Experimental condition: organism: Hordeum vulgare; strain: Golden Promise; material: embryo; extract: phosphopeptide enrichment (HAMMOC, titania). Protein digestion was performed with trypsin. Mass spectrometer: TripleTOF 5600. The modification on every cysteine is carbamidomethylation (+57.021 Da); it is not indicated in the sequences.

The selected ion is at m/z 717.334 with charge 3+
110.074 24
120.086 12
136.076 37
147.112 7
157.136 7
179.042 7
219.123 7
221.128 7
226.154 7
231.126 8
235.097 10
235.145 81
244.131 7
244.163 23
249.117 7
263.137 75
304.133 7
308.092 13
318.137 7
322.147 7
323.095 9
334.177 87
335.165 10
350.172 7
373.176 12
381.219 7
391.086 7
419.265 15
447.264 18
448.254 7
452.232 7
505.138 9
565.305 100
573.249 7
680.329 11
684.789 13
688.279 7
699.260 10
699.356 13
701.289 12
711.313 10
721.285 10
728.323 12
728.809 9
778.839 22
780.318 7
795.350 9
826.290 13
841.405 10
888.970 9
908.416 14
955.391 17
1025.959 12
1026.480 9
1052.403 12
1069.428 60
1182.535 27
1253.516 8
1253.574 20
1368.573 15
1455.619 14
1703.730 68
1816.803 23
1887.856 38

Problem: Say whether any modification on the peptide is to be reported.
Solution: Yes, deamidation on N8.

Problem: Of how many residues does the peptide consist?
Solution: 19 residues in total.

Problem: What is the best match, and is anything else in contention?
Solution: VYAIFTSN[+0.9840]AINCDDPSHPK (0.98)

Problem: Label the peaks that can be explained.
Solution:
- y5, 565.31
- b3, 334.18
- a2, 235.15
- b2, 263.14
- y15, 1703.73
- y9, 1069.43
- y17, 1887.86
- immonium Y, 136.08
- y10, 1182.54
- y16, 1816.80
- y2, 244.16
- y14++, 778.84
- y11, 1253.57
- b4, 447.26
- y8, 955.39
- a4, 419.27
- y12, 1368.57
- y13, 1455.62
- y12++, 684.79
- y9-NH3, 1052.40
- y13++, 728.32
- y18++, 1025.96
- y6, 680.33
- y7, 795.35
- internal PSH, 322.15
- y1, 147.11
- y2-H2O, 226.15
- y3, 381.22

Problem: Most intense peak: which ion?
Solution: At m/z 565.305: y5, corresponding to the last 5 residues (PSHPK), charge 1+.

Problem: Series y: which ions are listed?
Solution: y1, y2, y3, y5, y6, y7, y8, y9, y10, y11, y12, y13, y14, y15, y16, y17 and y18.